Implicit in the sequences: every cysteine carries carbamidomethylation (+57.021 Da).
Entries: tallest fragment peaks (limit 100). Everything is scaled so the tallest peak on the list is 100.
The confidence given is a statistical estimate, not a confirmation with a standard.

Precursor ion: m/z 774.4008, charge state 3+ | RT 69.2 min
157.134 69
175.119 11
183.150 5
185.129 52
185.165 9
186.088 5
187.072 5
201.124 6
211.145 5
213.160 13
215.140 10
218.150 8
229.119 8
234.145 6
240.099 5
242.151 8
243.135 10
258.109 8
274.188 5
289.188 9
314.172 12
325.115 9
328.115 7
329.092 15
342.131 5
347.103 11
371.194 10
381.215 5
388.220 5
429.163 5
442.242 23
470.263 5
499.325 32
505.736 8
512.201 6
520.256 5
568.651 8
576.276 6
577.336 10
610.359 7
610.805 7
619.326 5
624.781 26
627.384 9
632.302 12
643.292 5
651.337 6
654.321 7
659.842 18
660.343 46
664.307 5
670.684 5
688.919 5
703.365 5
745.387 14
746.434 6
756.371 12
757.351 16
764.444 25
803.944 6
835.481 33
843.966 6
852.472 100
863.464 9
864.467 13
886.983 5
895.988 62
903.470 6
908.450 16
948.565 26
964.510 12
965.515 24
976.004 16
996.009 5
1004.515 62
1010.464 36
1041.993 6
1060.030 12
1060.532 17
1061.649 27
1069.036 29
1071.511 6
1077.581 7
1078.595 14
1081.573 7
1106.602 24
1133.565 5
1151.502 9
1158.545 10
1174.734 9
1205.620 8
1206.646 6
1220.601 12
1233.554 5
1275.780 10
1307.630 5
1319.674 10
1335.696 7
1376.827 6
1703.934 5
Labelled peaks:
- 218.150: y2 +AK
- 289.188: y3 +A
- 499.325: y5 +PL
- 627.384: y6 +Q
- 764.444: y7 +H
- 835.481: y8 +A
- 948.565: y9 +L
- 1061.649: y10 +L
- 1174.734: y11 +I
- 1275.780: y12 +T
- 1376.827: y13 +T
- 688.919: y13++
- 746.434: y14++ +D
- 803.944: y15++ +D
- 1703.934: y16 +P
- 852.472: y16++
- 895.988: y17++ +S
- 976.004: y18++ +C
- 1004.515: y19++ +G
- 1069.036: y20++ +E
- 185.129: b2 +AL
- 314.172: b3 +E
- 371.194: b4 +G
- 201.124: y2-NH3
- 610.359: y6-NH3
- 843.966: y16-NH3++
- 886.983: y17-H2O++
- 996.009: y19-NH3++
- 1060.030: y20-H2O++
- 1060.532: y20-NH3++
- 157.134: a2
- 183.150: int(PL-CO)
- 187.072: int(EG)
- 211.145: int(PL)
- 215.140: int(TI)
- 243.135: int(LE)
- 328.115: int(PDD)
- 329.092: int(EGC-H2O)
- 347.103: int(EGC)
- 429.163: int(PDDT)
- 643.292: int(PDDTTI)
Top candidate: ALEGCSPDDTTILLAHQPLAAK - 99%
Mods: only the fixed ones; Molecular formula: C100H165N27O34S; Monoisotopic mass: 2320.1733 Da; Share of listed intensity explained: 55%; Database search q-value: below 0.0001; Measured neutral mass: 2320.181 Da; Residues whose order the peaks leave open: A1-L2, P18-L19, A21-K22

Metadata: Organism(s): Cricetulus griseus. Conditions of this sample: strain: CHO-K1GS (non-antibody producing); material: cell pellet; medium: CD FortiCHO with 4 mM L-glutamine; treatment: cycloheximide before harvest; dose: 100 µg/ml for 5 min; time: 96 h (exponential phase). The proteins were cleaved with trypsin. Instrument: Orbitrap Eclipse, HCD.